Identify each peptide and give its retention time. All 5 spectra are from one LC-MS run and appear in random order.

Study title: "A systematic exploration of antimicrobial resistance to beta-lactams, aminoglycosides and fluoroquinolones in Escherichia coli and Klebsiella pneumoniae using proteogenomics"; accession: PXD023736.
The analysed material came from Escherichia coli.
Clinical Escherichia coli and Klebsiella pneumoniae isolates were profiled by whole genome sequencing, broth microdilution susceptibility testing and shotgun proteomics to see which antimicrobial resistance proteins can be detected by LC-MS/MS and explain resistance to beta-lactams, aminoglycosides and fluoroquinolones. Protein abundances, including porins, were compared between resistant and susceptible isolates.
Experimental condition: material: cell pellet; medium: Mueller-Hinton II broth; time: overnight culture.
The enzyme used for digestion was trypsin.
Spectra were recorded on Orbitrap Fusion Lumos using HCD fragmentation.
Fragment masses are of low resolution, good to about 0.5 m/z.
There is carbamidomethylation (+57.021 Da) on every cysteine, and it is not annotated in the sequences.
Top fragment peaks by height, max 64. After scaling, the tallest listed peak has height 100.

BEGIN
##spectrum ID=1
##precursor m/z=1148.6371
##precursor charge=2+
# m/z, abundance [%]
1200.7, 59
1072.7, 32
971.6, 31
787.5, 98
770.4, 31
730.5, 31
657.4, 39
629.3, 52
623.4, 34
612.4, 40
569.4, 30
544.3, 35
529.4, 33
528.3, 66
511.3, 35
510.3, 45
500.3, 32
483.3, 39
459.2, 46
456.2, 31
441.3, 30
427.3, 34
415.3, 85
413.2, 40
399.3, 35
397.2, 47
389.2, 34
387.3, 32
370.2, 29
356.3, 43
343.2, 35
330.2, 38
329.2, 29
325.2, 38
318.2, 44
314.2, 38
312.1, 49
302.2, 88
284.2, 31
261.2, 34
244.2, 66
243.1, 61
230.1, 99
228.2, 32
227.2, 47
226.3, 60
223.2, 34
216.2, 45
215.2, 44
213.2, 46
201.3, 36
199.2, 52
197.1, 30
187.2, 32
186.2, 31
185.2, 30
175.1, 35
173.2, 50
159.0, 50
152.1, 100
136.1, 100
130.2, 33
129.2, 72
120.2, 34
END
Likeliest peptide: TAELLLEVNLGATAIGTGLNTPK
How sure: 99%
Alternative assignments: none close
Marked peaks: 173.2 -> b2, 244.2 -> y2, 302.2 -> b3, 397.2 -> b4-H2O, 415.3 -> b4, 441.3 -> y4-H2O, 459.2 -> y4, 510.3 -> b5-H2O, 528.3 -> b5, 623.4 -> b6-H2O, 629.3 -> y6, 657.4 -> y14^2, 730.5 -> y7, 770.4 -> b7, 787.5 -> y8, 971.6 -> y10, 1072.7 -> y11, 1200.7 -> y13
tR = 74.7 min

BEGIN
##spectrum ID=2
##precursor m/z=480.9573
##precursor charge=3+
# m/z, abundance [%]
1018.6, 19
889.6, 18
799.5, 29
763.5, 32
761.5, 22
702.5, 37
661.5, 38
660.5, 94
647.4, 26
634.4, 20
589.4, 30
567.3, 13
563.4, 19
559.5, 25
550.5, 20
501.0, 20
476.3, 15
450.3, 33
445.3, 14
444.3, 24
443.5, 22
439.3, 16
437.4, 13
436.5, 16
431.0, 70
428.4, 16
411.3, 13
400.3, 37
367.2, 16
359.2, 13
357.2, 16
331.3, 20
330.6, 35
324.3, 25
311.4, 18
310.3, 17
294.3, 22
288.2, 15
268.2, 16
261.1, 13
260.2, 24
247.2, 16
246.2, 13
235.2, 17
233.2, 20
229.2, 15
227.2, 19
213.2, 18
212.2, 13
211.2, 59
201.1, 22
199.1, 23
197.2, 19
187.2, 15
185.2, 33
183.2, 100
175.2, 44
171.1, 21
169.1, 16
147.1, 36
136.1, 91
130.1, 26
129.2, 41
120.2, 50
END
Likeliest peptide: LPIVEQTPLFKR
How sure: 99%
Alternative assignments: none close
Marked peaks: 120.2 -> immonium F, 175.2 -> y1, 183.2 -> a2, 211.2 -> b2, 324.3 -> b3, 431.0 -> b8-H2O^2, 436.5 -> y7-H2O^2, 450.3 -> y3, 559.5 -> y9^2, 563.4 -> y4, 660.5 -> y5, 661.5 -> y5 isotope, 761.5 -> y6, 763.5 -> b7-H2O, 889.6 -> y7, 1018.6 -> y8
tR = 36.2 min

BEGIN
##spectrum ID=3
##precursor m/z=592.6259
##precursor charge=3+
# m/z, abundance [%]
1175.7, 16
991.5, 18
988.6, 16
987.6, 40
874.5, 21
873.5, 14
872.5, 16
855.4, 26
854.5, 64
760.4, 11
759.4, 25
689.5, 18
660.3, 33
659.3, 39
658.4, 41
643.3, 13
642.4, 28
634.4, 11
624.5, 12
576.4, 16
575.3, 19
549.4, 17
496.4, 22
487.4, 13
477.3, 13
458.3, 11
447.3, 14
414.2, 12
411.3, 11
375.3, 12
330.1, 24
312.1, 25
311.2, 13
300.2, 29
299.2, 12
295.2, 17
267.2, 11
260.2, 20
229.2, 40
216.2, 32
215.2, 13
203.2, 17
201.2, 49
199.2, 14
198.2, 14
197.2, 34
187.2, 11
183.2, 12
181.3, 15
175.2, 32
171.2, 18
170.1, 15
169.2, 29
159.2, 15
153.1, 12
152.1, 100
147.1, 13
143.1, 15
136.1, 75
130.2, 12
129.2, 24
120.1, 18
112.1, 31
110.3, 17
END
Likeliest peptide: VEAVMAGMDITPEREK
How sure: 99%
Alternative assignments: none close
Marked peaks: 129.2 -> y1-H2O, 147.1 -> y1, 201.2 -> a2, 229.2 -> b2, 300.2 -> b3, 658.4 -> y5 or b7, 689.5 -> y12^2, 759.4 -> y6, 760.4 -> y6 isotope, 854.5 -> y7-H2O, 872.5 -> y7, 987.6 -> y8, 988.6 -> y8 isotope, 1175.7 -> y10
tR = 29.4 min

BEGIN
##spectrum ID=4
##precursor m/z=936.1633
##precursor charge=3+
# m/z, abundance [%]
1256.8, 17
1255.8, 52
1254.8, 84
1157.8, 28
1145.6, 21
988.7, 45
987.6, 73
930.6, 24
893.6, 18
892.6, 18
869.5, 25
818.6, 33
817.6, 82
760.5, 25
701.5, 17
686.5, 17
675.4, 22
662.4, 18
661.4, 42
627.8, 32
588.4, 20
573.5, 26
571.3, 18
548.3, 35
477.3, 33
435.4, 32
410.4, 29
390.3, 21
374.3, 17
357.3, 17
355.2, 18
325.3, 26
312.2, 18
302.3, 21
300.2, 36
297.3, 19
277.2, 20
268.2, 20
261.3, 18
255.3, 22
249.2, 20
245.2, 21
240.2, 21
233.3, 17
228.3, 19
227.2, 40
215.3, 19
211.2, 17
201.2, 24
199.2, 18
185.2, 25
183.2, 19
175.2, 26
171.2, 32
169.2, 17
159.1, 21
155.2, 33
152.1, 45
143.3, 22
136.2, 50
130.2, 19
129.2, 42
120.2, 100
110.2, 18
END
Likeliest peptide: IYPIAQCNNAFIFPGIGLGVIASGASR
How sure: 99%
Alternative assignments: none close
Marked peaks: 120.2 -> immonium F, 136.2 -> immonium Y, 175.2 -> y1, 245.2 -> y2-NH3, 249.2 -> a2, 277.2 -> b2, 374.3 -> b3, 390.3 -> y4, 477.3 -> y5, 548.3 -> y6, 573.5 -> b10^2, 627.8 -> y14^2, 661.4 -> y7, 662.4 -> y7 isotope, 686.5 -> b6, 701.5 -> y15^2, 760.5 -> y8, 817.6 -> y9, 818.6 -> y9 isotope, 930.6 -> y10, 987.6 -> y11, 988.7 -> y11 isotope, 1145.6 -> b10, 1157.8 -> y13, 1254.8 -> y14, 1255.8 -> y14 isotope
tR = 79.6 min

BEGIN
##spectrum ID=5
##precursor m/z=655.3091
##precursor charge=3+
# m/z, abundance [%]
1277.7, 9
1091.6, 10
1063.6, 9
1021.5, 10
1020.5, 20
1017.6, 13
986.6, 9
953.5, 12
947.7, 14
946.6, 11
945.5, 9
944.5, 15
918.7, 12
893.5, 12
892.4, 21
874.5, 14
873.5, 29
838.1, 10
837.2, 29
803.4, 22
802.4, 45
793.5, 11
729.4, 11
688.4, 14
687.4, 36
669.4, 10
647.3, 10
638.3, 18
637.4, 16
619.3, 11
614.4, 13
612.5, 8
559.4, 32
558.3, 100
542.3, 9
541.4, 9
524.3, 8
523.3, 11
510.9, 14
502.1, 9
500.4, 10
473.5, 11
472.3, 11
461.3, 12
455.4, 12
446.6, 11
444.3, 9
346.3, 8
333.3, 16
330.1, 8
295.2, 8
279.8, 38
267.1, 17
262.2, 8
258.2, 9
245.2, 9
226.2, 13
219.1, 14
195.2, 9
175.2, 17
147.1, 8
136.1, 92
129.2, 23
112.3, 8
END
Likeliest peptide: AGYSLRDEQAADEPQASR
How sure: 99%
Alternative assignments: none close
Marked peaks: 129.2 -> b2, 136.1 -> immonium Y, 175.2 -> y1, 245.2 -> y2-NH3, 262.2 -> y2, 279.8 -> y5^2, 333.3 -> y3, 461.3 -> y4, 510.9 -> b9^2, 541.4 -> y5-NH3, 558.3 -> y5, 559.4 -> y5 isotope, 687.4 -> y6, 688.4 -> y6 isotope, 793.5 -> y14^2, 802.4 -> y7, 803.4 -> y7 isotope, 837.2 -> y15^2, 873.5 -> y8, 892.4 -> b8, 893.5 -> b8 isotope, 918.7 -> y16^2, 944.5 -> y9, 945.5 -> y9 isotope, 1020.5 -> b9, 1021.5 -> b9 isotope, 1091.6 -> b10, 1277.7 -> b12
tR = 15.4 min